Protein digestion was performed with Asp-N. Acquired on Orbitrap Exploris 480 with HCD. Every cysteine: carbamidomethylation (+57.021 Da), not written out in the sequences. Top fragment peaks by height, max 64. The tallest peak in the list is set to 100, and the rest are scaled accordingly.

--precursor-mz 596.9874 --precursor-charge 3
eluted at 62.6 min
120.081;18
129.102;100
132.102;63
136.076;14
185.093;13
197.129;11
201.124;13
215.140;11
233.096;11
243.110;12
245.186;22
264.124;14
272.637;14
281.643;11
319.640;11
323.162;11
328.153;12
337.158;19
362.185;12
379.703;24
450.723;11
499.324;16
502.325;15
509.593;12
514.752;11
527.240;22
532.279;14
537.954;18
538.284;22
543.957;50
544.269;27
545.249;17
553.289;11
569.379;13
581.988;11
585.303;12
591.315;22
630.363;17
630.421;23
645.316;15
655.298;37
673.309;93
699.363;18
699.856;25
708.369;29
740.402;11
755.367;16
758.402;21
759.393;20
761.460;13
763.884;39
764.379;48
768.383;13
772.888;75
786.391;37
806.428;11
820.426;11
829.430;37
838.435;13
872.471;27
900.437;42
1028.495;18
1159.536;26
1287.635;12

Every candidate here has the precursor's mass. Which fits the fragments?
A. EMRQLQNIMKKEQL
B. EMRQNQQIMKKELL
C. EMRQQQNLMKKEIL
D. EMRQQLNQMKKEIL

D

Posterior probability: 99%
Annotated peaks: b5 at 673.31, b12(2+) at 772.89, y1 at 132.10, b12-NH3(2+) at 764.38, b7 at 900.44, b12-H2O(2+) at 763.88, b13(2+) at 829.43, b5-H2O at 655.30, b6 at 786.39, b11(2+) at 708.37, int. MRQQ at 544.27, b9 at 1159.54, b11-NH3(2+) at 699.86, y5 at 630.42, parent-NH3(3+) at 591.32, b4-H2O at 527.24, y2 at 245.19, a6 at 758.40, b5(2+) at 337.16, b11-H2O(2+) at 699.36, b8 at 1028.50, b4 at 545.25, int. KKEI at 499.32, a5 at 645.32, y4 at 502.33, b4-H2O(2+) at 264.12, b6-H2O at 768.38, y6 at 761.46, b5-H2O(2+) at 328.15, int. NQ at 243.11, b10 at 1287.64, b8(2+) at 514.75, b13-H2O(2+) at 820.43, b7(2+) at 450.72, a2 at 233.10